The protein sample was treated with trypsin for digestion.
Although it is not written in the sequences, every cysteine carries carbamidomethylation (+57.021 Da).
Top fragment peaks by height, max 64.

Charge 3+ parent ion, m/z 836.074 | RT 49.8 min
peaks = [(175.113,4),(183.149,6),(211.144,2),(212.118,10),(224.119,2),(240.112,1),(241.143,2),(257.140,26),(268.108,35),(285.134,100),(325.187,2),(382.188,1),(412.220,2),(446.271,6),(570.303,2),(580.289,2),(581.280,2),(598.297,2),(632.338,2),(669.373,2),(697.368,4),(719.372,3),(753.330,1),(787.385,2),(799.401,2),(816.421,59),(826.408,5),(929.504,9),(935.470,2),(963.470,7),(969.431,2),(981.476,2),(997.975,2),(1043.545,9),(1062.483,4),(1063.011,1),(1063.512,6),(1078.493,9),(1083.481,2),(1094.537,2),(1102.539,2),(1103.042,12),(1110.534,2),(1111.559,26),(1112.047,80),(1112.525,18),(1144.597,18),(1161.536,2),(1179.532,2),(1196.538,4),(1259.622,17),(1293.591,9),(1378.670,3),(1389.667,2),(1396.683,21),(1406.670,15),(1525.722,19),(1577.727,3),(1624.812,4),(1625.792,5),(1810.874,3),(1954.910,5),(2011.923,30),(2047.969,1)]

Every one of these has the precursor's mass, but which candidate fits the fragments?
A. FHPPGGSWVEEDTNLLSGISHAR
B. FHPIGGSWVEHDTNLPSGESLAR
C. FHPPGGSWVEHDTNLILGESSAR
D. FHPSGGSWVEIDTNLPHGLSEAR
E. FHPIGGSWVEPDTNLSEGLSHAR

B

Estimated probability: 0.99
What each peak is:
446.271: y_4
632.338: y_6
719.372: y_7
816.421: y_8
929.504: y_9
1043.545: y_10
1144.597: y_11
1259.622: y_12
1396.683: y_13
1525.722: y_14
1624.812: y_15
1810.874: y_16
1954.910: y_18
2011.923: y_19
1063.011: y_20++
1111.559: y_21++
285.134: b_2
382.188: b_3
1110.534: b_10
1577.727: b_14
799.401: y_8-NH3
1378.670: y_13-H2O
997.975: y_19-NH3++
1102.539: y_21-H2O++
1103.042: y_21-NH3++
963.470: b_9-H2O
257.140: a_2
183.149: PI-CO internal
211.144: PI internal
325.187: NLP internal
412.220: NLPS internal
598.297: PIGGSW internal